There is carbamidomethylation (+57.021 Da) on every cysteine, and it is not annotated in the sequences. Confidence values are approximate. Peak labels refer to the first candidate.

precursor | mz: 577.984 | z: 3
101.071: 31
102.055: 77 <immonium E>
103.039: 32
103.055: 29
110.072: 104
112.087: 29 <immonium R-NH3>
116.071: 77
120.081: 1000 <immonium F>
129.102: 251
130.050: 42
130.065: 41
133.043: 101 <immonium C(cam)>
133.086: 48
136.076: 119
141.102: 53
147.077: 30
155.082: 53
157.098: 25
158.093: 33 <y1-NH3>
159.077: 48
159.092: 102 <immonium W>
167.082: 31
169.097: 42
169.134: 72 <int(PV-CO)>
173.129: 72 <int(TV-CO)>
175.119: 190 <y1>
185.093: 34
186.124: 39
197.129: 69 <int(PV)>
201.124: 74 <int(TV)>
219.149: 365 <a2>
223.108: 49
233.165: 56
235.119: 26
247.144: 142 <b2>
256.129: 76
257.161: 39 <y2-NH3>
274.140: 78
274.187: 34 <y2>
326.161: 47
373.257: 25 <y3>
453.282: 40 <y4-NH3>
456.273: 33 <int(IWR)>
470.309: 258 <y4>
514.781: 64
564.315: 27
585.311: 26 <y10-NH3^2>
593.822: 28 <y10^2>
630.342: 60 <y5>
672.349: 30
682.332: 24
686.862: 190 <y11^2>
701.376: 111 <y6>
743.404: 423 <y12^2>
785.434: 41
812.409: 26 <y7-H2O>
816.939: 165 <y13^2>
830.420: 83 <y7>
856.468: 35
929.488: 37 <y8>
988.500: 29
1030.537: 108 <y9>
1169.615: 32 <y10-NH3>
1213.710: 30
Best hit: VFIWRTVEACPVVR - 0.99
Calculated mass: 1730.9290 Da
Share of listed intensity explained: 70%
Protein's organism: Homo sapiens
Neutral mass: 1730.930 Da

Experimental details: Sample origin: Homo sapiens. Sample conditions: strain: EBV-transformed B-lymphoblastoid cell line; material: cells; medium: RPMI with 10% fetal calf serum; extract: HLA-DQ bound peptides, anti-DQ affinity purification and acid elution; method: nano-LC C18, Q Exactive data-dependent acquisition, positive mode. Precursors were fragmented using HCD.